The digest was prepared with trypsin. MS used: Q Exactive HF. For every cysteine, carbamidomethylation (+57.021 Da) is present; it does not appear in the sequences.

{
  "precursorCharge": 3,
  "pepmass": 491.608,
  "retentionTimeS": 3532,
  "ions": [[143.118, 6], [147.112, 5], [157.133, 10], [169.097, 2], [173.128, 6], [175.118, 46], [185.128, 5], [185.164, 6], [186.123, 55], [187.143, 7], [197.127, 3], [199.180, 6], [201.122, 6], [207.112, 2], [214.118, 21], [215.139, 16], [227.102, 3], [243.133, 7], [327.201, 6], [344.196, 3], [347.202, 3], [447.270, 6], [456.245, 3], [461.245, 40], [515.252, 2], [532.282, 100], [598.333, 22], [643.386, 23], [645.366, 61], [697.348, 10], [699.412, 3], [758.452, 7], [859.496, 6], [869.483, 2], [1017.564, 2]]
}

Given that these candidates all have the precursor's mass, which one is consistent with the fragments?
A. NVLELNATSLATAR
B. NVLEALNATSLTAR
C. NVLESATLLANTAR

Answer: C
The matched b and y ions number 6 for A, 6 for B and 11 for C.

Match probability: 0.99
Ions assigned: internal LA-CO at 157.133 | y1 at 175.118 | internal LA at 185.128 | a2 at 186.123 | internal TL-CO at 187.143 | internal TL-H2O at 197.127 | b2 at 214.118 | internal TL at 215.139 | internal LE at 243.133 | b3 at 327.201 | y3 at 347.202 | b4 at 456.245 | y4 at 461.245 | y5-NH3 at 515.252 | y5 at 532.282 | y6 at 645.366 | b7-H2O at 697.348 | y7 at 758.452 | y8 at 859.496 | y10 at 1017.564